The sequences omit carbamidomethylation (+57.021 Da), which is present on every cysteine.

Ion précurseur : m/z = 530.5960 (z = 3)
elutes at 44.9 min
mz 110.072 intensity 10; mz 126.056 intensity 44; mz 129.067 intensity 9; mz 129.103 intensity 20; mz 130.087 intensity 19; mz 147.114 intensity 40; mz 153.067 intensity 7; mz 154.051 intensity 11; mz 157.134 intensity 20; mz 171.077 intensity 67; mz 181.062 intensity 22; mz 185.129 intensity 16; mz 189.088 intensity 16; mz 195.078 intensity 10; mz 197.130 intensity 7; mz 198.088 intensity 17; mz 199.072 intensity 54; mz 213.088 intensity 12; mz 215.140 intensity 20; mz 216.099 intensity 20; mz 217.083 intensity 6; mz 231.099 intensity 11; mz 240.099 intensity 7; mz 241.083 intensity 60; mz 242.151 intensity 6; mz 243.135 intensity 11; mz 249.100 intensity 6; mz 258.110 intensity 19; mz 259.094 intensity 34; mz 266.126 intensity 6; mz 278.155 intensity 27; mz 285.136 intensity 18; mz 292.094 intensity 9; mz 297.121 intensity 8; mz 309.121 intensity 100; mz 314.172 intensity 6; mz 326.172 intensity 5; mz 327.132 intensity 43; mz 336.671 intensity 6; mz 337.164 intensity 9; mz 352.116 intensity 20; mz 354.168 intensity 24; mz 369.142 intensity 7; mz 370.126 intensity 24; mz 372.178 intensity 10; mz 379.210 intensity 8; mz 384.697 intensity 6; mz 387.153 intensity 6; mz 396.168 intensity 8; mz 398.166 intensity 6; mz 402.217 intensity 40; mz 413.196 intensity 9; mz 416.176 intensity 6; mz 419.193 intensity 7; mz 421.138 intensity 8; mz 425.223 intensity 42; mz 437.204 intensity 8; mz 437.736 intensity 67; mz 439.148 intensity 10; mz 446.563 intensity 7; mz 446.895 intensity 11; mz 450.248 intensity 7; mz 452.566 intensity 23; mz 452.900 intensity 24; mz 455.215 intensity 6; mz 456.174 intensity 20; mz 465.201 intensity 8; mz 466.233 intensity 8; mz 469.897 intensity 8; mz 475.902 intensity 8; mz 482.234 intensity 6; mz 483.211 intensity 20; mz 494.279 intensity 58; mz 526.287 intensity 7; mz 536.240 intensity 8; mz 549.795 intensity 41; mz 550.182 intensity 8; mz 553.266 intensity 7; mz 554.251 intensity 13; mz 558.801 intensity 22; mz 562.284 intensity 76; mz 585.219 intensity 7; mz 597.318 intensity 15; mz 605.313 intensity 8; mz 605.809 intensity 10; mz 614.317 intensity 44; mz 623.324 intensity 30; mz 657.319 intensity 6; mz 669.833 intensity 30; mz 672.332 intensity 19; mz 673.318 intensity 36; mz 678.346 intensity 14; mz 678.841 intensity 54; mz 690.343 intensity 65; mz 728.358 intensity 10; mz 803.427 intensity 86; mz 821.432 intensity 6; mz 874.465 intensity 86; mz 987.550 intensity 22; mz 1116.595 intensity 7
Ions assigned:
147.114: y(1) +K
278.155: y(2) +M
425.223: y(3) +F
562.284: y(4) +H
690.343: y(5) +Q
803.427: y(6) +L
402.217: y(6)^2
874.465: y(7) +A
437.736: y(7)^2
987.550: y(8) +L
494.279: y(8)^2
1116.595: y(9) +E
558.801: y(9)^2
623.324: y(10)^2 +E
217.083: b(2) +ES
129.103: y(1)-H2O
130.087: y(1)-NH3
673.318: y(5)-NH3
337.164: y(5)-NH3^2
549.795: y(9)-H2O^2
614.317: y(10)-H2O^2
678.346: y(11)-H2O^2
678.841: y(11)-NH3^2
199.072: b(2)-H2O
327.132: b(3)-H2O
456.174: b(4)-H2O
585.219: b(5)-H2O
189.088: a(2)
157.134: LA-CO internal
185.129: LA internal
198.088: SQ-H2O internal
215.140: EL-CO internal
216.099: SQ internal
231.099: EE-CO internal
240.099: QE-H2O internal
241.083: EE-H2O internal
242.151: LQ internal
243.135: EL internal
258.110: QE internal
259.094: EE internal
266.126: QH internal
285.136: HF internal
314.172: ELA internal
354.168: EEL-H2O internal
369.142: QEE-H2O internal
372.178: EEL internal
379.210: LQH internal
387.153: QEE internal
413.196: QHF internal
416.176: HFM internal
450.248: ALQH internal
110.072: imm. H
Peptide call: ESQEELALQHFMK (secure, 99%)
PTMs: none
Chemical formula: C69H108N18O23S
Monoisotopic mass: 1588.7555 Da
Error: +6.7 ppm
Source protein: TNF receptor-associated factor 1 (TRAF1, Q13077)
Protein's organism: Homo sapiens
Measured neutral mass: 1588.766 Da

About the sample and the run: This one is from Homo sapiens. Fragmentation: HCD.